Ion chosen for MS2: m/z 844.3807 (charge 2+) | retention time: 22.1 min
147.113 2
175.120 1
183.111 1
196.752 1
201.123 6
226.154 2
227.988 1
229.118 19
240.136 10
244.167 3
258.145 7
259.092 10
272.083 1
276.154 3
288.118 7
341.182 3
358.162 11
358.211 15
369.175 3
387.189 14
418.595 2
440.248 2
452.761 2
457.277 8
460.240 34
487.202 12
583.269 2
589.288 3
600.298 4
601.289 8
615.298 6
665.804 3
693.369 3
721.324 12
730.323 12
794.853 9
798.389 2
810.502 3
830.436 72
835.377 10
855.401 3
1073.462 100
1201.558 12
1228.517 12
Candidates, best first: {"VEEEKPEEEEPSEK": "confident"}
Chemical formula: C70H110N16O32
Mass error: -0.2 ppm
Neutral mass: 1686.747 Da
Marked peaks:
147.113 2 y1
175.120 1 none
183.111 1 none
196.752 1 none
201.123 6 a2
226.154 2 internal-KP
227.988 1 none
229.118 19 b2
240.136 10 none
244.167 3 none
258.145 7 y2-H2O
259.092 10 internal-EE
272.083 1 none
276.154 3 y2
288.118 7 none
341.182 3 none
358.162 11 b3
358.211 15 none
369.175 3 internal-EEK-H2O
387.189 14 internal-EEK
418.595 2 none
440.248 2 none
452.761 2 none
457.277 8 none
460.240 34 y4
487.202 12 b4
583.269 2 none
589.288 3 y5
600.298 4 none
601.289 8 y10++
615.298 6 b5
665.804 3 y11++
693.369 3 none
721.324 12 y12-H2O++
730.323 12 y12++
794.853 9 y13++
798.389 2 none
810.502 3 none
830.436 72 none
835.377 10 p-H2O++
855.401 3 none
1073.462 100 y9
1201.558 12 y10
1228.517 12 b10

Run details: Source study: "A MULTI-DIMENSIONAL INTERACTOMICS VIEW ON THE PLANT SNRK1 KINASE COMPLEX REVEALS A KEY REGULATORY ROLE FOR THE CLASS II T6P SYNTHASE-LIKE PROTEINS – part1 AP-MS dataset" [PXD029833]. Species: Arabidopsis thaliana. The enzyme used for digestion was trypsin.